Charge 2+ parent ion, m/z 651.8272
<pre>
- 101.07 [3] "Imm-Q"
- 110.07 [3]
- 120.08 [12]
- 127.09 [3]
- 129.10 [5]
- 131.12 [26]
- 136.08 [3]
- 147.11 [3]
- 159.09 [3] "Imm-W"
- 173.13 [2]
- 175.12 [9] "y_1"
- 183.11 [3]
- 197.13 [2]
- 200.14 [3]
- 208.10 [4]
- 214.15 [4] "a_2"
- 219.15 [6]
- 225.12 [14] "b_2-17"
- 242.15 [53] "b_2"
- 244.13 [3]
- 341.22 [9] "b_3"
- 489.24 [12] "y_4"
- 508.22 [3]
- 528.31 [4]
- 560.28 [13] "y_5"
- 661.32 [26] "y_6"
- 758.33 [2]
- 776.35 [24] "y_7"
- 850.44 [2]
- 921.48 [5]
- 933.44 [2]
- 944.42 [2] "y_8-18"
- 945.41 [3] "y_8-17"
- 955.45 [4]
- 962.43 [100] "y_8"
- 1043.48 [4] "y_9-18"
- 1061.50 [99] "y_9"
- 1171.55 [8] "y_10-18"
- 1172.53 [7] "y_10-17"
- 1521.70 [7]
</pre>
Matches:
1) LQVWDTAGQER (confidence 0.99)
Chemical formula: C56H87N17O19
Monoisotopic mass: 1301.6364 Da
Precursor mass error: +2.6 ppm
Intensity explained: 79%
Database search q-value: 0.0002
Protein: Ras-related protein Rab-13 (RAB13, P51153)
Protein positions: 59-69
Protein's organism: Homo sapiens
Precursor neutral mass: 1301.640 Da
Residues whose order the peaks leave open: L1-Q2, G8-E10

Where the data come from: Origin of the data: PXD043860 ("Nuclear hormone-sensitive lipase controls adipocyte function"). The sample is from Homo sapiens. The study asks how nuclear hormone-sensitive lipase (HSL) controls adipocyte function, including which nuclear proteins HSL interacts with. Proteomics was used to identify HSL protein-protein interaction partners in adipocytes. The sample was digested using trypsin. Data acquired on Q Exactive. Processing: isotope clusters collapsed and converted to charge 1; other peaks left as measured.